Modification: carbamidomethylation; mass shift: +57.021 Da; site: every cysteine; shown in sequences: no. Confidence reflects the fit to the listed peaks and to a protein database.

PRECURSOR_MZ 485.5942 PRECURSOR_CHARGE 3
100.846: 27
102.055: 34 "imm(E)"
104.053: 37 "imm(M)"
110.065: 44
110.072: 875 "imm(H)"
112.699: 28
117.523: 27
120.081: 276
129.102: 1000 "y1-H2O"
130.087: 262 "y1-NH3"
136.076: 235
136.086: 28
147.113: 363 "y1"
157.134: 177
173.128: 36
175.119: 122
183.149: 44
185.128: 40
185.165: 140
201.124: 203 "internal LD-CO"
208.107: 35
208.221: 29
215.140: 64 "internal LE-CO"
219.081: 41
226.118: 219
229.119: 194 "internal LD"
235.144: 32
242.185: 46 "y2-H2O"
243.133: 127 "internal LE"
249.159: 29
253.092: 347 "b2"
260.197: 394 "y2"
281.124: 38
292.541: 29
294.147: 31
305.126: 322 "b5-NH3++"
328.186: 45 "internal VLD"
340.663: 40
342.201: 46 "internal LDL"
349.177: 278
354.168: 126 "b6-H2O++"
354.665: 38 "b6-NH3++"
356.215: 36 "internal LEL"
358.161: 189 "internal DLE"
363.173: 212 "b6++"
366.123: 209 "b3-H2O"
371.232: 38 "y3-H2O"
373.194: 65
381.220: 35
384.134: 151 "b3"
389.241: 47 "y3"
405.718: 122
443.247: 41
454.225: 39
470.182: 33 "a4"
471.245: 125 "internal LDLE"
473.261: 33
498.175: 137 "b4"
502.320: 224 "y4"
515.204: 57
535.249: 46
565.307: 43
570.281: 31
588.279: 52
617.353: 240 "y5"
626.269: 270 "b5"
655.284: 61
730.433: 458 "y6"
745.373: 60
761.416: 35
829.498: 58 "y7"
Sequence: HDMNKVLDLELK
Reliability: secure, 99%
Mods: none | Chemical formula: C63H107N17O20S | Error: +0.6 ppm | Bond coverage: 10 of 11 | From protein: Annexin A1 (ANXA1, P04083) | Species: Homo sapiens | Precursor neutral mass: 1453.761 Da | Order taken from the database: H1-D2

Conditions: The origin of the sample is Homo sapiens. The sample: material: peripheral blood mononuclear cells; treatment: inflammatory stimulation plus dexamethasone; extract: cytoplasmic proteins. The proteins had been digested by trypsin. The fragments were produced by HCD.